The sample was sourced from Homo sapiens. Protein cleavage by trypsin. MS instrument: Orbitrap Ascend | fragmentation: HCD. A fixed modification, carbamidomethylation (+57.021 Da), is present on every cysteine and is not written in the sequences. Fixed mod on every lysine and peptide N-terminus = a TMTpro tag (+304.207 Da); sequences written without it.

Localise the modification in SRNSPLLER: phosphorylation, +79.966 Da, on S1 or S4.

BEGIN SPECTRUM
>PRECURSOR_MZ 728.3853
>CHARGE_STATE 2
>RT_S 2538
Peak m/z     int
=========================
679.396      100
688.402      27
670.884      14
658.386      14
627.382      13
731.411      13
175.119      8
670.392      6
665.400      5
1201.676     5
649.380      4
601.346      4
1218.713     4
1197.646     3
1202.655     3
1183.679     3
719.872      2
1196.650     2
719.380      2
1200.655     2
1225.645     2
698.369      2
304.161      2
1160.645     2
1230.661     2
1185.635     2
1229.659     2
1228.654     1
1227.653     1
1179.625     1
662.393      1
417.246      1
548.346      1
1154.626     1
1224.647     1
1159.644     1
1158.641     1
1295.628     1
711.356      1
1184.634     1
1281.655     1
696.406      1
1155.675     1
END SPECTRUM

ion(s): b2 at 548.346 and b3 at 662.393 | fits: S4 | does not fit: S1. Site assignment: S4 (SRNS(ph)PLLER).

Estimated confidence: 99%
Labelled peaks: 679.396 = precursor-H3PO4++; 627.382 = y5; 731.411 = b4-H3PO4; 175.119 = y1; 1183.679 = b8-H3PO4; 719.872 = precursor-NH3++; 719.380 = precursor-H2O++; 304.161 = y2; 662.393 = b3; 417.246 = y3; 548.346 = b2; 1281.655 = b8; 696.406 = y6-H3PO4